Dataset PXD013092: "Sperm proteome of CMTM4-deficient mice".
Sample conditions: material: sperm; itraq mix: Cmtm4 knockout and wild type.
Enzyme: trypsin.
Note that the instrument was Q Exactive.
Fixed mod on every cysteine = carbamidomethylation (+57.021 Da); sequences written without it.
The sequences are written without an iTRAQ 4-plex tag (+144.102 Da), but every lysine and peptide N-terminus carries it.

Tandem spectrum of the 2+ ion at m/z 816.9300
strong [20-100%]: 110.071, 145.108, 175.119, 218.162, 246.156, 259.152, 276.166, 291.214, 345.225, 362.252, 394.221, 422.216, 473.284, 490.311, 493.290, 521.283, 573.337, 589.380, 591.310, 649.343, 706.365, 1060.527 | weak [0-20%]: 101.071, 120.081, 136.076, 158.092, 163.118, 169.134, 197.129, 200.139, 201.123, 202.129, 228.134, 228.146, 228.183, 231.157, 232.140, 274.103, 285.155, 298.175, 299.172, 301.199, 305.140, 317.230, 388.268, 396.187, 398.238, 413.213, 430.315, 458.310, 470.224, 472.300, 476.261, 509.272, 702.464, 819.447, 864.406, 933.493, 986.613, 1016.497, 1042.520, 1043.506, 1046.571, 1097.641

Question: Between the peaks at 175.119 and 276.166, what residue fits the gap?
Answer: Observed difference: 101.047. Matching residue: threonine (T). Residue mass: 101.048.

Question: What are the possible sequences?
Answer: TVLDPVTGDLSDTR
ID confidence: 0.99

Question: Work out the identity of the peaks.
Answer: 175.119 (y(1)); 276.166 (y(2)); 591.310 (y(5)); 864.406 (y(8)); 1060.527 (y(10)); 246.156 (b(1)); 345.225 (b(2)); 458.310 (b(3)); 573.337 (b(4)); 158.092 (y(1)-NH3); 1042.520 (y(10)-H2O); 1043.506 (y(10)-NH3); 218.162 (a(1)); 317.230 (a(2)); 430.315 (a(3)); 274.103 (internal TGD); 298.175 (internal PVT); 470.224 (internal PVTGD); 145.108 (intact tag)

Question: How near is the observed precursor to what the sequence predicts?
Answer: Theoretical m/z = 816.9317, thus error = -2.1 ppm.

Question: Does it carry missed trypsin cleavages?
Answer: Missed cleavages: none.